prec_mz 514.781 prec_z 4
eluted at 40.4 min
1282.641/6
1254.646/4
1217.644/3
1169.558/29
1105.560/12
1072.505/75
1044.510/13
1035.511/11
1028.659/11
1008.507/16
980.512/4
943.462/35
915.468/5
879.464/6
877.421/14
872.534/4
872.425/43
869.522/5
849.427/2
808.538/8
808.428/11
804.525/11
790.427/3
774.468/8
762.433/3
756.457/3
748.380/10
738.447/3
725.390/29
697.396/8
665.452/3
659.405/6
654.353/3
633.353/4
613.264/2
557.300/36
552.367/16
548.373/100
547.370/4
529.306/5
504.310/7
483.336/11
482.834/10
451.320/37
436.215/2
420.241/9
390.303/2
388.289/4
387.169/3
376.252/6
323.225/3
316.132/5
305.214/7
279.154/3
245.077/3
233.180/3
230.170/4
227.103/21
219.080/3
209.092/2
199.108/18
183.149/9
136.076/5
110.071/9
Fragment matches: 451.320 (y1 +K[TMTpro]) | 548.373 (y2 +P) | 774.468 (y4 +PE) | 420.241 (b1 +[TMTpro]-D) | 557.300 (b2 +H) | 279.154 (b2^2+) | 654.353 (b3 +P) | 725.390 (b4 +A) | 872.425 (b5 +M[Oxidation]) | 943.462 (b6 +A) | 1072.505 (b7 +E) | 1169.558 (b8 +P) | 1282.641 (b9 +L) | 659.405 (y3-18) | 756.457 (y4-18) | 808.428 (b5-64) | 879.464 (b6-64) | 1008.507 (b7-64) | 1105.560 (b8-64) | 529.306 (a2) | 697.396 (a4) | 915.468 (a6) | 1044.510 (a7) | 1254.646 (a9) | 199.108 (internal EP-28) | 209.092 (internal EP-18) | 219.080 (internal AM[Oxidation]) | 227.103 (internal EP) | 316.132 (internal PAM[Oxidation]) | 387.169 (internal PAM[Oxidation]A) | 613.264 (internal PAM[Oxidation]AEP) | 110.071 (immonium H) | 305.214 (cleaved tag)
Proposed peptide: [TMTpro]-DHPAM[Oxidation]AEPLPEPK[TMTpro] (confident)
Modifications: a TMTpro tag on the N-terminus, oxidation on M5 and a TMTpro tag on K13
Theoretical neutral mass: 2055.0956 Da
Cleavages seen: 11 of 12
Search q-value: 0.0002
Protein: Ras/Rap GTPase-activating protein SynGAP (Syngap1, Q9QUH6)
Position in protein: 1276-1288

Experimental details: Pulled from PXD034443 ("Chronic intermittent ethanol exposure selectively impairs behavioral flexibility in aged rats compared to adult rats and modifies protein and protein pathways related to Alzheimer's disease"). Sample from Rattus norvegicus. Sample conditions: material: hippocampus; time: aged (70 weeks old at start); tmt mix: ethanol gavage and water gavage rats; fraction: 14. Protein digestion was performed with trypsin. What were the spectra measured on? Q Exactive HF.